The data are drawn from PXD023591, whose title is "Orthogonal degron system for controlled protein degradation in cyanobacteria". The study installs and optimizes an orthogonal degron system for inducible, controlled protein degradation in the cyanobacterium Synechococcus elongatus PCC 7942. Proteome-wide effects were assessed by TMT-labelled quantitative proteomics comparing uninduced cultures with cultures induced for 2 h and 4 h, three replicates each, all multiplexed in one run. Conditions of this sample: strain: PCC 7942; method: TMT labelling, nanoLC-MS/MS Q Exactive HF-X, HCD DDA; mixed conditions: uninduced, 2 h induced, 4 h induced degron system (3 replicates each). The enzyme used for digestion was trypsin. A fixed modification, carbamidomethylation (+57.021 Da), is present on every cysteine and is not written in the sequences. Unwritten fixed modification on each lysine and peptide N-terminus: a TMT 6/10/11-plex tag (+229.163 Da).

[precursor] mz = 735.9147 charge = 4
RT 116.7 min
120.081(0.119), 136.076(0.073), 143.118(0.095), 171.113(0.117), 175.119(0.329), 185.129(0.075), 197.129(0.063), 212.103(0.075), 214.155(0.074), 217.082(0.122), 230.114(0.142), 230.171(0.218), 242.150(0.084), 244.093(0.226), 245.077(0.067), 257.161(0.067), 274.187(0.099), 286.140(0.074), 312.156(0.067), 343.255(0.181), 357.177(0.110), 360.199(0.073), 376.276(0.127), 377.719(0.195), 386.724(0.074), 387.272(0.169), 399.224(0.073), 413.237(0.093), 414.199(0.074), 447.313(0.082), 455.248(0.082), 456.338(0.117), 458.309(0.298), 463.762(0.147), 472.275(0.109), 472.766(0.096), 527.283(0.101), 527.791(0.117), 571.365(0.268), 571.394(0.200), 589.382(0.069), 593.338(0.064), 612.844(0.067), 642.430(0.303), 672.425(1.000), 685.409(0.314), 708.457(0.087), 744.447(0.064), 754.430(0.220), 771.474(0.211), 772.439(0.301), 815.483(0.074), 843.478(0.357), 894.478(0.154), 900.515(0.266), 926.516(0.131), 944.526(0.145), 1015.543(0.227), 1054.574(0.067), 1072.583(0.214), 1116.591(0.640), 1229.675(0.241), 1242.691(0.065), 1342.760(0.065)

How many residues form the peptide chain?
25 amino acid residues.

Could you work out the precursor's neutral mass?
Neutral mass = 4 × (m/z − 1.00728) = 2939.630 Da.

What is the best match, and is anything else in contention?
LLDNSATQLGLDQLITDEEALALVR
Assignment confidence: 90%

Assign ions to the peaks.
- 1116.591: y10
- 843.478: b6
- 175.119: y1
- 685.409: b4
- 642.430: y6
- 772.439: b5
- 458.309: y4
- 571.365: b3
- 900.515: y8
- 1229.675: y11
- 1015.543: y9
- 244.093: int(DQ)
- 754.430: b5-H2O
- 230.171: cleaved tag
- 1072.583: b8
- 771.474: y7
- 571.394: y5
- 343.255: b1
- 387.272: y3
- 944.526: b7
- 230.114: int(TQ)
- 926.516: b7-H2O
- 217.082: int(TD)
- 171.113: int(LG)
- 456.338: b2
- 357.177: int(LDQ)
- 274.187: y2
- 143.118: int(LG-CO)
- 242.150: int(QL)
- 185.129: int(AL)
- 212.103: int(TQ-H2O)
- 214.155: int(QL-CO)
- 414.199: int(GLDQ)
- 815.483: a6
- 286.140: int(GLD)
- 399.224: int(LGLD)
- 1054.574: b8-H2O
- 245.077: int(DE)
- 257.161: y2-NH3
- 1242.691: b10
- 1342.760: y12
- 744.447: a5

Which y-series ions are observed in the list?
y1, y2, y3, y4, y5, y6, y7, y8, y9, y10, y11 and y12.

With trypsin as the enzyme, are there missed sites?
The peptide contains none.

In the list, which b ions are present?
b1, b2, b3, b4, b5, b6, b7, b8 and b10.